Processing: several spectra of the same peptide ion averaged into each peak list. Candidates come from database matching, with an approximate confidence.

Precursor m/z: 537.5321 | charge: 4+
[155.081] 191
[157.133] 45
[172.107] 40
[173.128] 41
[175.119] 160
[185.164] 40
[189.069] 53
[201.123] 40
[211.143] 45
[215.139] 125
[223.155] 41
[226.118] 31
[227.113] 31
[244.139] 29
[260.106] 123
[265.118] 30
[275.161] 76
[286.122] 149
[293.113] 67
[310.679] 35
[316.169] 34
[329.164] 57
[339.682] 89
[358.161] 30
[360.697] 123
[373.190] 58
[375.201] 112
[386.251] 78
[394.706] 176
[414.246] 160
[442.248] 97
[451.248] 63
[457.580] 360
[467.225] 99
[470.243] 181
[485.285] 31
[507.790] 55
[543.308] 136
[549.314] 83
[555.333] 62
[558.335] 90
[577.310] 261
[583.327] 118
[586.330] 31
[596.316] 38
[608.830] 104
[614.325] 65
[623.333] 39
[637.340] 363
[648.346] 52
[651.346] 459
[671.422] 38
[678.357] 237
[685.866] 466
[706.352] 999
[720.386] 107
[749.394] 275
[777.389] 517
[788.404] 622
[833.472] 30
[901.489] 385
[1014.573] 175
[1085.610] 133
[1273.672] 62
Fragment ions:
* 175.119 = y1 +R
* 467.225 = y3 +YE
* 651.346 = y5 +IA
* 788.404 = y6 +H
* 394.706 = y6 2+
* 901.489 = y7 +L
* 451.248 = y7 2+
* 1014.573 = y8 +L
* 507.790 = y8 2+
* 1085.610 = y9 +A
* 543.308 = y9 2+
* 608.830 = y10 2+ +M
* 1273.672 = y11 +G
* 637.340 = y11 2+
* 685.866 = y12 2+ +P
* 457.580 = y12 3+
* 244.139 = b2 +SR
* 414.246 = b4 +GI
* 577.310 = b5 +Y
* 706.352 = b6 +E
* 777.389 = b7 +A
* 227.113 = b2-NH3
* 386.251 = a4
* 549.314 = a5
* 678.357 = a6
* 749.394 = a7
* 155.081 = int(PG)
* 189.069 = int(GM)
* 226.118 = int(APG)
* 260.106 = int(GMA)
* 265.118 = int(YE-CO)
* 286.122 = int(PGM)
* 293.113 = int(YE)
* 316.169 = int(MAL)
* 373.190 = int(GMAL)
* 470.243 = int(PGMAL)
* 583.327 = int(PGMALL)
Ranking:
1) SRGIYEAPGMALLHIAYER: 99%
Modified residues: none
Formula: C96H151N27O27S
Theoretical neutral mass: 2146.0993 Da
Share of listed intensity explained: 82%
Protein: Argininosuccinate synthase (argG, P0A6E4)
Protein positions: 288-306

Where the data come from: The origin of the sample is Escherichia coli. Acquired with HCD fragmentation.